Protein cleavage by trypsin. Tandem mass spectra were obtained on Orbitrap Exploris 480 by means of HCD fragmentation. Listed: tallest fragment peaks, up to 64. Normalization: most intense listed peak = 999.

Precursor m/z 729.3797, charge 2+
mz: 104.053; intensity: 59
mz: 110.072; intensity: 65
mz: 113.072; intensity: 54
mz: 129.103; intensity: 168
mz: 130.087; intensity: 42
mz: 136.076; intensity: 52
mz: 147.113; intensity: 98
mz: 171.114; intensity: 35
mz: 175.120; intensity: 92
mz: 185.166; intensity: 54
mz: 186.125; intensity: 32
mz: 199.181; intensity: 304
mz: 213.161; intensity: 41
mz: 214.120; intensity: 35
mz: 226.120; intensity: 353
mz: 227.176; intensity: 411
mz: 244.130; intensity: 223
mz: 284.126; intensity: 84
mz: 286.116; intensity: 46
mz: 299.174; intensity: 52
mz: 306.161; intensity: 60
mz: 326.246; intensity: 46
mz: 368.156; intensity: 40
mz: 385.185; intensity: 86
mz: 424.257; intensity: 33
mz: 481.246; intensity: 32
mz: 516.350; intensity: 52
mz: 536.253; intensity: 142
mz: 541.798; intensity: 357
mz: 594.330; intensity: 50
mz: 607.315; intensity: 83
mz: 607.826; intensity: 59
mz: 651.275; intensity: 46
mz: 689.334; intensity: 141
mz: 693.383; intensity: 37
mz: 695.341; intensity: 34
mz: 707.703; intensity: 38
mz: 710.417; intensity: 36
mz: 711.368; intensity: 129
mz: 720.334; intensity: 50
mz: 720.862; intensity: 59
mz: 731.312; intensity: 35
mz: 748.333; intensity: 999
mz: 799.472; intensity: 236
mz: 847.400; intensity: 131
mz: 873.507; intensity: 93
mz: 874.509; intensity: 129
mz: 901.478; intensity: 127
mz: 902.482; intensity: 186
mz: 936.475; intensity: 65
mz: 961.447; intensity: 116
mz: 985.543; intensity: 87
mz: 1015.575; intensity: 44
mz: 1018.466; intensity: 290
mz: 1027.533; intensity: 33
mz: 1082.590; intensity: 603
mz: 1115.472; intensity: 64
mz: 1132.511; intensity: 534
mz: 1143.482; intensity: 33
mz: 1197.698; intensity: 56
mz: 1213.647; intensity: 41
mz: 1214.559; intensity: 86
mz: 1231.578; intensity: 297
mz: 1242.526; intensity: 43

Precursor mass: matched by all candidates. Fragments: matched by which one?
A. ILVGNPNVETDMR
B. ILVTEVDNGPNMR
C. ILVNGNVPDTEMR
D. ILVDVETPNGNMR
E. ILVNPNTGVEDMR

C fits best.

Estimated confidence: 0.99
Peak assignments:
748.333  y6
1132.511  y10
227.176  b2
199.181  a2
1231.578  y11
1018.466  y9
536.253  y4
847.400  y7
961.447  y8
175.120  y1
385.185  internal-VNGN
1214.559  y11-NH3
306.161  y2
720.862  parent-NH3++
104.053  M immonium
185.166  internal-LV-CO
594.330  b6-NH3
326.246  b3
286.116  internal-NGN
651.275  y5
213.161  internal-LV
710.417  b7
731.312  y6-NH3
214.120  internal-VN
186.125  internal-VN-CO